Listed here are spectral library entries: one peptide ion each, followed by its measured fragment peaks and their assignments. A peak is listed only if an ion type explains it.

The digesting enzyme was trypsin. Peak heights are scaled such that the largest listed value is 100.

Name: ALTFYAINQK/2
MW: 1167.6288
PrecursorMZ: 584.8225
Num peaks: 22
84.045 6 immonium Q-17
84.081 25 immonium K-17
86.096 100 immonium L/I
101.071 6 immonium Q
120.081 30 immonium F
129.102 14 y1-18
130.087 7 y1-17
136.076 26 immonium Y
147.113 13 y1
157.133 57 a2
185.128 24 b2
221.129 29 int. TF-28
235.107 4 int. YA
249.123 5 int. TF
268.166 6 b3-18
275.170 4 y2
372.185 6 y3-17
389.215 23 y3
502.299 6 y4
573.335 12 y5
736.401 21 y6
883.460 14 y7
Certainty: 99%